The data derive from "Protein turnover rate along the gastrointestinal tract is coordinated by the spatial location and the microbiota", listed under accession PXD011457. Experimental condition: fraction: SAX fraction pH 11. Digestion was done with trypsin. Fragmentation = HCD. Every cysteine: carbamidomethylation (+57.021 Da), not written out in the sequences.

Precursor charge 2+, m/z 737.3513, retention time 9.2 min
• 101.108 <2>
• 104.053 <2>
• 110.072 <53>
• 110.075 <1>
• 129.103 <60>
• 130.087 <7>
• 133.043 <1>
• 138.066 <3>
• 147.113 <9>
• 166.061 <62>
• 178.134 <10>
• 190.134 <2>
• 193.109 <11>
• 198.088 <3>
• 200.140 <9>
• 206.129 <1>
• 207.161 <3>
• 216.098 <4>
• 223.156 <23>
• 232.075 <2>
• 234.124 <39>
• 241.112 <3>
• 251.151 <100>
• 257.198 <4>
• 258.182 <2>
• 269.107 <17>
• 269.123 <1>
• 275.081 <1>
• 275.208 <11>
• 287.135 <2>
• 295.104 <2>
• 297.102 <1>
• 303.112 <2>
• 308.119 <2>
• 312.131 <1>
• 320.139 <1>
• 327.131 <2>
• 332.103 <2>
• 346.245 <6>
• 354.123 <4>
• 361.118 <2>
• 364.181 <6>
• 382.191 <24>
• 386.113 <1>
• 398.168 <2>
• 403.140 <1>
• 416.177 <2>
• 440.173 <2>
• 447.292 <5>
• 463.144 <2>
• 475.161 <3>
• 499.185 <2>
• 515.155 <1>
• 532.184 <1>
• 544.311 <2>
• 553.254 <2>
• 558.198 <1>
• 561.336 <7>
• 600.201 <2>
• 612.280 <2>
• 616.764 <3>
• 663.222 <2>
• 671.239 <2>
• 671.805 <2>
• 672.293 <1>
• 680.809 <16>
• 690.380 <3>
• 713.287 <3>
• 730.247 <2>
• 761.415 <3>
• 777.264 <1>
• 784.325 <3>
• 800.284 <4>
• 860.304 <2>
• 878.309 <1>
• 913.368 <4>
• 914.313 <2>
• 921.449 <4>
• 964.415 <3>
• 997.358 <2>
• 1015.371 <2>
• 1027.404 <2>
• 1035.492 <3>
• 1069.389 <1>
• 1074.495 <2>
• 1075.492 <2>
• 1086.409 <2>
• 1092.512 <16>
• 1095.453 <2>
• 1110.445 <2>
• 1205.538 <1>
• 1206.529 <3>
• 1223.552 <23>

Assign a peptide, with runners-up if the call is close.
* IHMGNCAENTAKK	99%

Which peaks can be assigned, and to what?
imm(K) 101.108; imm(M) 104.053; imm(H) 110.072; y1-H2O 129.103; y1-NH3 130.087; imm(C(cam)) 133.043; y1 147.113; int(NT-H2O) 198.088; int(AK) 200.140; int(NT) 216.098; a2 223.156; int(CA) 232.075; int(HM-CO) 241.112; b2 251.151; y2-H2O 257.198; y2-NH3 258.182; int(HM) 269.107; int(NTA-H2O) 269.123; int(NC) 275.081; y2 275.208; int(NTA) 287.135; int(MGN) 303.112; int(GNC) 332.103; y3 346.245; int(CAE) 361.118; b3-H2O 364.181; b3 382.191; int(GNCA) 403.140; int(AENT) 416.177; int(HMGN) 440.173; y4 447.292; int(MGNC) 463.144; int(NCAE) 475.161; y5-NH3 544.311; b5 553.254; y5 561.336; y11 2+ 612.280; y12-H2O 2+ 671.805; y12-NH3 2+ 672.293; y12 2+ 680.809; y6 690.380; b6 713.287; y7 761.415; b7 784.325; b8 913.368; y8 921.449; b9 1027.404; y9 1035.492; y10-H2O 1074.495; y10-NH3 1075.492; y10 1092.512; b10-H2O 1110.445; y11-H2O 1205.538; y11-NH3 1206.529; y11 1223.552